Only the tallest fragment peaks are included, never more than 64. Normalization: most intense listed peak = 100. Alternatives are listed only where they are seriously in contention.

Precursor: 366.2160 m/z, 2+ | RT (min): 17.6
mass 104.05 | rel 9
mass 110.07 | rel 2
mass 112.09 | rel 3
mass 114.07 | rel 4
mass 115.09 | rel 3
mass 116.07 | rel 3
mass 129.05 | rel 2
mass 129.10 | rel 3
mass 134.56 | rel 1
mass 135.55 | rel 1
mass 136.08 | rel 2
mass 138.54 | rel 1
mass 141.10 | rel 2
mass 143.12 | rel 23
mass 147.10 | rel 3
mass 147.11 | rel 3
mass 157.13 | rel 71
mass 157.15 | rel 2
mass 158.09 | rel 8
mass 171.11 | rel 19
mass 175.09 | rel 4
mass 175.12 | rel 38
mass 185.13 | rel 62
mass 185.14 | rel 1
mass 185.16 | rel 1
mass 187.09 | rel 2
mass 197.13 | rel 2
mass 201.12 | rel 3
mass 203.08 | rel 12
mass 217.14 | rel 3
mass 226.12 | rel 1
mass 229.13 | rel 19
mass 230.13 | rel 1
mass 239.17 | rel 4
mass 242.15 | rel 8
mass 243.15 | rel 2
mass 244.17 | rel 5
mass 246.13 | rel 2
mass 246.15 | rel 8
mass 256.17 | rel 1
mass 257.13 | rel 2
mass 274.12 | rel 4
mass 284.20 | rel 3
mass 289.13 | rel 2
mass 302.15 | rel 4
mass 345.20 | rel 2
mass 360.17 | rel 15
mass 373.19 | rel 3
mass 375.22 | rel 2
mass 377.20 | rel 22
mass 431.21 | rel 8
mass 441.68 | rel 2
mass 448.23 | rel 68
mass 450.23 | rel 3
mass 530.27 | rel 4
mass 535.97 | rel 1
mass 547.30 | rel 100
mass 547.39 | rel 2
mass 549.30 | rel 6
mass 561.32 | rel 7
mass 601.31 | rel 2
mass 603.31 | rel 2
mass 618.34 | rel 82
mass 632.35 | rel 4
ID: IAVAMAR
Probability correct: 99%
Chemical formula: C31H58N10O8S | Calculated monoisotopic mass: 730.4160 Da | Backbone bonds with an ion: 6 of 6 | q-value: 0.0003 | Source protein: Meiosis-specific nuclear structural protein 1 (CHLRE_17g737100v5, A0A2K3CRG7) | Protein positions: 104-110 | Observed mass: 730.417 Da | Order taken from the database: none
Identified fragments: {"imm. M": 104.05, "imm. R-NH3": 112.09, "AV-CO internal": 143.12, "a2": 157.13, "y1-NH3": 158.09, "AV internal": 171.11, "AM-CO internal": 175.09, "y1": 175.12, "b2": 185.13, "AM internal": 203.08, "y2-NH3": 229.13, "AVA internal": 242.15, "y2": 246.15, "AMA internal": 274.12, "b3": 284.20, "VAM internal": 302.15, "y3-NH3": 360.17, "AVAM internal": 373.19, "y3": 377.20, "y4-NH3": 431.21, "y4": 448.23, "y5-NH3": 530.27, "y5": 547.30, "y6-NH3": 601.31, "y6": 618.34}

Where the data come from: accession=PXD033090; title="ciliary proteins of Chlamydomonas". The sample is from Chlamydomonas reinhardtii. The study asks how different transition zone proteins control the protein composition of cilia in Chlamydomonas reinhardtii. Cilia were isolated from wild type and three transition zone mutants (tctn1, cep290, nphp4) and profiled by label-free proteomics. Conditions of this sample: strain: 21gr (CC-1690, mt+); genotype: wild type; material: cilia. Proteolysis: trypsin. Instrument and fragmentation method: Q Exactive HF, HCD.